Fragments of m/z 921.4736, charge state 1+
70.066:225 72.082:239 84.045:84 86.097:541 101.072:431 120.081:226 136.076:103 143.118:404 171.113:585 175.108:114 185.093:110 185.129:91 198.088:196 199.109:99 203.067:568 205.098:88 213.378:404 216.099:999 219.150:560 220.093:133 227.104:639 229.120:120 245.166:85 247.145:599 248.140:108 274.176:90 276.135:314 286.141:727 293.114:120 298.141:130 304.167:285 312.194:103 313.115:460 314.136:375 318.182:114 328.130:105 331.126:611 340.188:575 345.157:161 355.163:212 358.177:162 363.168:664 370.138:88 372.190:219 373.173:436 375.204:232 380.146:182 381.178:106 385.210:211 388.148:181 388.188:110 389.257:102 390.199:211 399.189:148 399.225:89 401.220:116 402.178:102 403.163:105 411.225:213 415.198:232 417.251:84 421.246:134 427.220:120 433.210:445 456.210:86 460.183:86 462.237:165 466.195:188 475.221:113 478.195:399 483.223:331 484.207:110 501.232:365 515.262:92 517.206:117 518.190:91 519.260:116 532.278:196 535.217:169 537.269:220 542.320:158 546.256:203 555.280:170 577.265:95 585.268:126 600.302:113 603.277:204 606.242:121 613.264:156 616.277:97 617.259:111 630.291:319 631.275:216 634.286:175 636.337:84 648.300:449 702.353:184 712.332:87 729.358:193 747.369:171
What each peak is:
y2 +GV	175.108
y3 +V	274.176
y4 +F	421.246
y6 +SQ	636.337
b2 +GL	171.113
b3 +D	286.141
b4 +S	373.173
b5 +Q	501.232
b6 +F	648.300
b7 +V	747.369
y5-NH3	532.278
b4-H2O	355.163
b5-H2O	483.223
b5-NH3	484.207
b6-H2O	630.291
b6-NH3	631.275
b7-H2O	729.358
a2	143.118
int. FVG	304.167
int. DSQ-H2O	313.115
int. DSQ	331.126
int. SQF-H2O	345.157
int. SQF	363.168
int. QFV	375.204
int. SQFV	462.237
int. DSQF	478.195
immonium V	72.082
immonium Q-NH3	84.045
immonium L/I	86.097
immonium Q	101.072
immonium F	120.081
First choice: GLDSQFVGV (99%)
Theoretical neutral mass: 920.4603 Da
Error: +6.5 ppm
Intensity explained: 42%
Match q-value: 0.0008
Protein: Sodium- and chloride-dependent creatine transporter 1 (SLC6A8, P48029)
Location: 414-422
Taxon: Homo sapiens
Precursor neutral mass: 920.466 Da
Order taken from the database: G1-L2, G8-V9

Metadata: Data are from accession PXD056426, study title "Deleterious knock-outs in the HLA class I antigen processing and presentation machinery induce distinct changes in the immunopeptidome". Material from Homo sapiens was analysed. Experimental condition: strain: HAP1; material: cultured cells; extract: HLA class I immunopeptides (W6/32 immunoprecipitation). Protease treatment was omitted before the peptides were measured. Spectra were recorded on Q Exactive HF using HCD fragmentation.